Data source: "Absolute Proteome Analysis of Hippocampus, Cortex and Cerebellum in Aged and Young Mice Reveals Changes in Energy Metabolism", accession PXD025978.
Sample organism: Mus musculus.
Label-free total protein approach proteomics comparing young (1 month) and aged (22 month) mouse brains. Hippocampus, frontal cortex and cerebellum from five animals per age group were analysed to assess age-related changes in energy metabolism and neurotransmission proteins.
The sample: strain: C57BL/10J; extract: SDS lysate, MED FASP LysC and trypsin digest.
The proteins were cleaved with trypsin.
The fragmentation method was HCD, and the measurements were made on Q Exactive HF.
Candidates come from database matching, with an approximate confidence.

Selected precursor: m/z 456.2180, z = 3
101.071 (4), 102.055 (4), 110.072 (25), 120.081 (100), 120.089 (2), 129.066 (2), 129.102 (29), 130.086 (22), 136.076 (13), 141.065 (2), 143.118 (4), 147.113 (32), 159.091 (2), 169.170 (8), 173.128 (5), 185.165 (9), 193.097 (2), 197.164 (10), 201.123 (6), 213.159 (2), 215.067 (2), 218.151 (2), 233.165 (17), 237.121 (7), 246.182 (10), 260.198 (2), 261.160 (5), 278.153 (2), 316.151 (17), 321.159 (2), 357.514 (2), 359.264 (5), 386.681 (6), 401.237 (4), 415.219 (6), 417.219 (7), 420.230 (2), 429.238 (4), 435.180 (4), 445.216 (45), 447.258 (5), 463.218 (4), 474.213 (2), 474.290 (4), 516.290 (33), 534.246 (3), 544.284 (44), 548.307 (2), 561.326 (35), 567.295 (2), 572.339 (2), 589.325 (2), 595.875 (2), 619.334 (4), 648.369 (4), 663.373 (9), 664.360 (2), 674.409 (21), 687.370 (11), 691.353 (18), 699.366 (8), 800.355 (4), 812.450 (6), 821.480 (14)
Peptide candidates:
  [Gln->pyro-Glu]-QWHVEHFVCAK, very high, 99%
Mods: cyclisation to pyroglutamate on the N-terminus | Elemental formula: C64H87N17O15S | Precursor error: +2.4 ppm | Explained intensity: 37% | Backbone bonds with an ion: 7 of 10 | Observed mass: 1365.632 Da
Matched peaks: [(101.071, "imm Q"), (102.055, "imm E"), (110.072, "imm H"), (120.081, "imm F"), (129.102, "y1-H2O"), (130.086, "y1-NH3"), (147.113, "y1"), (159.091, "imm W"), (201.123, "y2-NH3"), (218.151, "y2"), (321.159, "y3"), (420.230, "y4"), (435.180, "b3"), (474.213, "b7++"), (534.246, "b4"), (567.295, "y5"), (800.355, "b6")]
Likely co-fragmented peptide: RSGSGVFISDIVK (3+), giving y2 246.182, y3 359.264, b5 445.216, y4 474.290, b6 544.284, y5 561.326, y6 674.409, b7 691.353, y7 821.480